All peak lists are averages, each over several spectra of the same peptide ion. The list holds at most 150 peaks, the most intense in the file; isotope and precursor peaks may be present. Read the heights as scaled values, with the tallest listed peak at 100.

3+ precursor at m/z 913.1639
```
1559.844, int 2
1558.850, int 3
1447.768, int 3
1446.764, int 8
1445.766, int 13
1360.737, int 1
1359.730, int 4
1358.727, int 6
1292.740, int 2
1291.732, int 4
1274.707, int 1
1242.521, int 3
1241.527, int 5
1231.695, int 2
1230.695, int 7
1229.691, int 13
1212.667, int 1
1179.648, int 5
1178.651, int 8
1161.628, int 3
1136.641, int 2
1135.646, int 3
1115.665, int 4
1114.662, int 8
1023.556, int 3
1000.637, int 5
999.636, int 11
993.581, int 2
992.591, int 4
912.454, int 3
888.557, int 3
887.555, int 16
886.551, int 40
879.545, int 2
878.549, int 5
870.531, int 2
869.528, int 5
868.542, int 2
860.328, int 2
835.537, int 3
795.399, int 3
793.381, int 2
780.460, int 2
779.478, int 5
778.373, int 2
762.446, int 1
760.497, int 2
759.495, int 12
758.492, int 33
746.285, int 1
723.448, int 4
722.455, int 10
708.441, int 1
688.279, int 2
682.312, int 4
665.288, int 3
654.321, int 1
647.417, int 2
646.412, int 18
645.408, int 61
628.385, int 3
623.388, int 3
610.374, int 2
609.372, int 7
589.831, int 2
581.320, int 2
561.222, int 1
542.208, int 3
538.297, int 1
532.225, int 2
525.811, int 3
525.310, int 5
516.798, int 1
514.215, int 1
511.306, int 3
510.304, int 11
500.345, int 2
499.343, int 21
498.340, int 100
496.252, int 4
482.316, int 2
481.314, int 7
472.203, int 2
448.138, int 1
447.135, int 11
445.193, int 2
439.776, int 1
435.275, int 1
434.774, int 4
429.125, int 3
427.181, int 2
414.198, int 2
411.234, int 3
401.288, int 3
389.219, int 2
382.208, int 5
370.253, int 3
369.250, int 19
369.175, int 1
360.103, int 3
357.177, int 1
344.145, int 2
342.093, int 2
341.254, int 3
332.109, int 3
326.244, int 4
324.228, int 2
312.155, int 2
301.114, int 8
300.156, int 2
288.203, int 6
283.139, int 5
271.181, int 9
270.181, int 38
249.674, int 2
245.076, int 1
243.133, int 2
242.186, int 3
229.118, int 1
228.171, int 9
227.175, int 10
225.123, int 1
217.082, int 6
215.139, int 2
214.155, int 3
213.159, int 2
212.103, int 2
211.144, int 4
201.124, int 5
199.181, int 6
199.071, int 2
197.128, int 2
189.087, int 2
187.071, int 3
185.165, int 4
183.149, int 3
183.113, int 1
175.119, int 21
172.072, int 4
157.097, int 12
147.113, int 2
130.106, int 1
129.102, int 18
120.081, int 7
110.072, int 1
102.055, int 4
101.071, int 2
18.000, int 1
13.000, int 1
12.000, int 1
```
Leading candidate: LIVK[Carboxy]PNAVNGELSEDDIQLFPLLR [almost certain, 99%]
Mods: carboxylation on K4; Molecular formula: C123H201N31O39; Monoisotopic mass: 2736.4698 Da; Backbone bonds with an ion: 16 of 23; Protein: Glutaredoxin 2 (grxB, P0AC59); Organism: Escherichia coli; Residues the ladder does not order: K4-A7, V8-N9, G10-E11, F20-P21
Peak identities: y1+ (175.119) | y2+ (288.203) | y3+ (401.288) | y5+ (645.408) | y6+ (758.492) | y7+ (886.551) | y8+ (999.636) | y9+ (1114.662) | y10+ (1229.691) | y11+ (1358.727) | y12+ (1445.766) | y13+ (1558.850) | b2+ (227.175) | b3+ (326.244) | b7+ (780.460) | b9+ (993.581) | y5-NH3+ (628.385) | y7-NH3+ (869.528) | y10-NH3+ (1212.667) | b7-H2O+ (762.446) | b10-H2O++ (516.798) | b11-H2O+ (1161.628) | b11-H2O++ (581.320) | b12-H2O+ (1274.707) | a2+ (199.181) | NG internal (172.072) | LS-H2O internal (183.113) | PL-CO internal (183.149) | IV-CO internal (185.165) | GE internal (187.071) | SE-CO internal (189.087) | SE-H2O internal (199.071) | LS internal (201.124) | PL internal (211.144) | PN internal (212.103) | IV internal (213.159) | EL-CO internal (215.139) | SE internal (217.082) | EL-H2O internal (225.123) | DI internal (229.118) | EL internal (243.133) | ED internal (245.076) | PNA internal (283.139) | GEL internal (300.156) | NGE internal (301.114) | PLL internal (324.228) | SED internal (332.109) | EDD-H2O internal (342.093) | DDI internal (344.145) | DIQ internal (357.177) | EDD internal (360.103) | PNAV internal (382.208) | QLF internal (389.219) | NGEL internal (414.198) | LSED internal (445.193) | SEDD internal (447.135) | DDIQ internal (472.203) | PNAVN internal (496.252) | immonium Q (101.071) | immonium E (102.055) | immonium F (120.081) | SEDD internal M+1 (448.138) | y5+ M+1 (646.412) | y5+ M+2 (647.417) | y6+ M+1 (759.495) | y6+ M+2 (760.497) | y7-NH3+ M+1 (870.531) | y7+ M+1 (887.555) | y7+ M+2 (888.557) | y8+ M+1 (1000.637) | y9+ M+1 (1115.665) | y10+ M+1 (1230.695) | y10+ M+2 (1231.695) | y11+ M+1 (1359.730) | y11+ M+2 (1360.737) | y12+ M+1 (1446.764) | y12+ M+2 (1447.768) | y13+ M+1 (1559.844)

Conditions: The analysed material came from Escherichia coli. MS/MS fragmentation: HCD.